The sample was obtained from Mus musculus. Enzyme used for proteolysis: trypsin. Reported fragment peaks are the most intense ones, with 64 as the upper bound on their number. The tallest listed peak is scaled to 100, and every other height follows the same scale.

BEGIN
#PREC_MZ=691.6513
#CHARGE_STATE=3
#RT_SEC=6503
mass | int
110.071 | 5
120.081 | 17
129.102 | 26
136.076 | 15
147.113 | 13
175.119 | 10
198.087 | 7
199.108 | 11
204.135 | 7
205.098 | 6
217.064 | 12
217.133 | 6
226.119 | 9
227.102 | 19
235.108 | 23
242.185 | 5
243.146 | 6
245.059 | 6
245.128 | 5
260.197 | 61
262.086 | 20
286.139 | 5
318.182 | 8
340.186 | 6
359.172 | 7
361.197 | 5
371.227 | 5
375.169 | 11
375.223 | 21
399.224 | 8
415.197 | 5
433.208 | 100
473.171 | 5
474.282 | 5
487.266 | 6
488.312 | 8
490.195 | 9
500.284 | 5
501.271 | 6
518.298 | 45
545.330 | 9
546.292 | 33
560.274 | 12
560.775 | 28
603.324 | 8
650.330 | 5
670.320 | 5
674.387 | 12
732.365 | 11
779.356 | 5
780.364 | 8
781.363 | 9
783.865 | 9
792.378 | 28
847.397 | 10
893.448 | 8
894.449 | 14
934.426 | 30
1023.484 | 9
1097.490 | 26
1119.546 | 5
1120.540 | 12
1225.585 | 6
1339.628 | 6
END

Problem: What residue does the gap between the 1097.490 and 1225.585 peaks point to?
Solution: gap=128.095; residue=lysine (K); residue mass=128.095

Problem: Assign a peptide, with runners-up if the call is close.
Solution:
  M[Oxidation]NLDPFNKYSDEEIWR - 99%

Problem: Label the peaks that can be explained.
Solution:
  120.08 F immonium
  136.08 Y immonium
  175.12 y1
  198.09 b2-CH4SO
  245.06 b2-NH3
  262.09 b2
  359.17 internal PFN
  361.20 y2
  375.17 b3
  415.20 y6-H2O(2+)
  473.17 b4-NH3
  474.28 y3
  487.27 internal PFNK
  490.20 b4
  603.32 y4
  650.33 internal PFNKY
  670.32 y10(2+)
  732.37 y5
  783.87 y12-NH3(2+)
  792.38 y12(2+)
  847.40 y6
  934.43 y7
  1097.49 y8
  1225.59 y9
  1339.63 y10